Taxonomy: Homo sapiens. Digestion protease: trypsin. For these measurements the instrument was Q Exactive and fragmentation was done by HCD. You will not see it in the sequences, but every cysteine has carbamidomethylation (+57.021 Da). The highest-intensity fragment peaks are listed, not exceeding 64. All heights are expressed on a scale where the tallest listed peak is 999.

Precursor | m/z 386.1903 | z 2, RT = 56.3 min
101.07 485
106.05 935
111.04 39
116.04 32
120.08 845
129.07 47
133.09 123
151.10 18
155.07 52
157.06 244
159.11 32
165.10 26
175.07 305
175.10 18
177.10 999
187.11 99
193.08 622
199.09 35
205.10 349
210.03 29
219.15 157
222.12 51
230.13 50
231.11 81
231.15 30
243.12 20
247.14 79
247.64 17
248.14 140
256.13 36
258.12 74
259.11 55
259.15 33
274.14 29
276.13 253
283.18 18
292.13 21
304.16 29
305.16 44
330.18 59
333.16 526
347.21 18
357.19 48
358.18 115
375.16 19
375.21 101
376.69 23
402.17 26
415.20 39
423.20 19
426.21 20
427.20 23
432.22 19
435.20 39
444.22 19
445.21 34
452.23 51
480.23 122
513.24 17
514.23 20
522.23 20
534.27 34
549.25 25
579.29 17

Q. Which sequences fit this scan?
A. GFQFVSS, probability 0.90

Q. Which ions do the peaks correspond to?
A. 101.07 is imm Q, 106.05 is y1, 120.08 is imm F, 159.11 is int VS-CO, 175.07 is y2-H2O, 177.10 is a2, 187.11 is int VS, 193.08 is y2, 205.10 is b2, 219.15 is int FV-CO, 247.14 is int FV, 248.14 is int FQ-CO, 274.14 is y3-H2O, 276.13 is int FQ, 305.16 is a3, 333.16 is b3, 375.21 is int QFV, 452.23 is a4, 480.23 is b4, 579.29 is b5